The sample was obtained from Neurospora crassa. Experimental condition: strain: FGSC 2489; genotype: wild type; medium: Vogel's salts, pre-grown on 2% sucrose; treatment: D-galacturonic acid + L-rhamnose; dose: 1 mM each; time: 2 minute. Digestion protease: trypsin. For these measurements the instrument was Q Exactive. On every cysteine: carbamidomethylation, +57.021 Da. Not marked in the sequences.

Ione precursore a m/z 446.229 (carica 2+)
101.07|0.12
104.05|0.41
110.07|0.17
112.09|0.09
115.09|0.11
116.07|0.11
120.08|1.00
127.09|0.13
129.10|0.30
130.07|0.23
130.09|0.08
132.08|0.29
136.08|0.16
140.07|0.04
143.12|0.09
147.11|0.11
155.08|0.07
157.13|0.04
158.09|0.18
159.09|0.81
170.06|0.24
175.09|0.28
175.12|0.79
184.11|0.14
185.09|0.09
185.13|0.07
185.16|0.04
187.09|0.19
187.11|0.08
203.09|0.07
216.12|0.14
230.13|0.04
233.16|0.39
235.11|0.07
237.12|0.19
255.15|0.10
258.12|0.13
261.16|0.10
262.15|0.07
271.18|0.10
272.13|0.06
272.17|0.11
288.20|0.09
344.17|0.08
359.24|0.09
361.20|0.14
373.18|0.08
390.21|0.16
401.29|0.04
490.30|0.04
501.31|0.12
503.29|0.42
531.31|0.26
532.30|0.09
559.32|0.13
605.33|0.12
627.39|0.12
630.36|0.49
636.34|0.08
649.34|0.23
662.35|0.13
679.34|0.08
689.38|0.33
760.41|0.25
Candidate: MAWLQSR
Est. probability: 99%
Calculated monoisotopic mass: 890.4433 Da
Organism: Neurospora crassa
Measured neutral mass: 890.443 Da
Order not shown by the fragments: none
Marked peaks:
101.07 → imm Q
104.05 → imm M
112.09 → imm R-NH3
158.09 → y1-NH3
159.09 → imm W
175.09 → a2
175.12 → y1
203.09 → b2
262.15 → y2
373.18 → y3-NH3
390.21 → y3
503.29 → y4
689.38 → y5
760.41 → y6